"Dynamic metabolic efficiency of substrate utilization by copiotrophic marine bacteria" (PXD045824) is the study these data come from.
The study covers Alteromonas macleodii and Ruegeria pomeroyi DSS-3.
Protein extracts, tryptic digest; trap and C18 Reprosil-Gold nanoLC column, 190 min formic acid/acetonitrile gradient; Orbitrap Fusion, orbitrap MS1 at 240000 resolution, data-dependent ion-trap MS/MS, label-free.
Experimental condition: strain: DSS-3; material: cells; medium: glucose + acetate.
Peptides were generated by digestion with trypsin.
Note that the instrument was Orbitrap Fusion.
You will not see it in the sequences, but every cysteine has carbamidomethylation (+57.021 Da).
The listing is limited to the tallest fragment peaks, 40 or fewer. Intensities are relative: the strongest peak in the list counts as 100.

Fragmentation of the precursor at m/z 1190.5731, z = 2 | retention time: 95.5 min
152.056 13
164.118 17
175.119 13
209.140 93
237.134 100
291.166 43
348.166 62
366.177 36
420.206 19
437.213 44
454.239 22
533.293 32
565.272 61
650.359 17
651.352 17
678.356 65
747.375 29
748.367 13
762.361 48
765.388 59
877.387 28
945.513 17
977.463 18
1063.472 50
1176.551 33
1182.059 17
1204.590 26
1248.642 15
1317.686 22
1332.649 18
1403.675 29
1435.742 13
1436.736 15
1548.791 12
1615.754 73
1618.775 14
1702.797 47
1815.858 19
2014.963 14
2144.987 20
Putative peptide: HVEAQLSPDAGVIWDNDLEGSK
Match confidence: firm, 99%
Molecular formula: C103H158N28O37
Monoisotopic mass: 2379.1343 Da
Error: -1.1 ppm
Share of listed intensity explained: 87%
Backbone bonds with an ion: 15 of 21
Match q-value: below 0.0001
Protein: Peptidase, M20/M25/M40 family (SPO2597, Q5LQ96)
Position in protein: 352-373
Organism: Ruegeria pomeroyi
What each peak is:
a2: 209.140
b2: 237.134
y3: 291.166
b3-H2O: 348.166
b3: 366.177
y4: 420.206
b4: 437.213
y5: 533.293
b5: 565.272
a6: 650.359
b6: 678.356
b7-H2O: 747.375
b7-NH3: 748.367
y7: 762.361
b7: 765.388
y8: 877.387
b9: 977.463
y9: 1063.472
y10: 1176.551
parent-NH3++: 1182.059
b12: 1204.590
b13: 1317.686
y12: 1332.649
y13: 1403.675
y15: 1615.754
b15: 1618.775
y16: 1702.797
y17: 1815.858
y19: 2014.963